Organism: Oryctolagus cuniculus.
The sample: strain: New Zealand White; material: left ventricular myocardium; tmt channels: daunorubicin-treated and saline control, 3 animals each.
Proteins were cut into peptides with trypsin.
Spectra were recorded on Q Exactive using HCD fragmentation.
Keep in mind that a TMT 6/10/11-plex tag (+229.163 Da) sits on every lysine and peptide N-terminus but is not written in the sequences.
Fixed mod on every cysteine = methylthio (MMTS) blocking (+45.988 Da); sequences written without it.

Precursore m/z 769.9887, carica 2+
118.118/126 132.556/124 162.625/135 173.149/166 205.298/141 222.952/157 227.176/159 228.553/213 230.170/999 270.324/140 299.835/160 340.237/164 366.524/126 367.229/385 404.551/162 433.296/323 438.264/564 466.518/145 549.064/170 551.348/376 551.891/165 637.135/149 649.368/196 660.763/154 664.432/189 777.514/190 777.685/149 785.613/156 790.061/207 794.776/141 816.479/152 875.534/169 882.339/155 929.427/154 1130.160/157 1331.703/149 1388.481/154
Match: HAIILLTDGK - 99%
Calculated monoisotopic mass: 1537.9598 Da | Share of listed intensity explained: 44% | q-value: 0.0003 | Protein match: Complement C2 (C2, G1SS66) | Neutral mass: 1537.963 Da
Matched peaks: 230.17 = cleaved tag; 438.26 = b2; 367.23 = b1; 551.35 = b3; 433.30 = y2; 649.37 = y4; 777.51 = b5; 664.43 = b4; 875.53 = y6